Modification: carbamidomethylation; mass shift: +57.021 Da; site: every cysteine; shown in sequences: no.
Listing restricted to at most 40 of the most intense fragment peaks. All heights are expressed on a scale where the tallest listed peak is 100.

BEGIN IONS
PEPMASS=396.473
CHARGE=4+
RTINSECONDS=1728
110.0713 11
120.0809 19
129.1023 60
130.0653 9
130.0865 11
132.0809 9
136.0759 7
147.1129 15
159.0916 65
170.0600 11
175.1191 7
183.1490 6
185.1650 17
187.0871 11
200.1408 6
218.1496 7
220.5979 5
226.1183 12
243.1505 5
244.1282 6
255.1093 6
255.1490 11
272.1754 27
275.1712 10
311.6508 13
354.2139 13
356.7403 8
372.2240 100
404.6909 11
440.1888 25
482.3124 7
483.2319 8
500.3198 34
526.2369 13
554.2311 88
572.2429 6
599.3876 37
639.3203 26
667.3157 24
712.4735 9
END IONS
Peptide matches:
1) EGDRNIWIVKPGAK (high, 99%)
Modifications: none; Chemical formula: C71H115N21O20; Cleavages seen: 8 of 13; Order not fixed by the main ion series: E1-N5, I6-W7
Labelled peaks:
y1-H2O+	129.1023
y1-NH3+	130.0865
y1+	147.1129
immonium W	159.0916
y2-H2O+	200.1408
y2+	218.1496
b4-H2O++	220.5979
internal-PGA	226.1183
y3+	275.1712
y4-H2O+	354.2139
y7++	356.7403
y4+	372.2240
b4-H2O+	440.1888
y5+	500.3198
b5-H2O+	554.2311
b5+	572.2429
y6+	599.3876
b6-H2O+	667.3157
y7+	712.4735

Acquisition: Which fragmentation method? HCD. Origin: chemical peptide synthesis.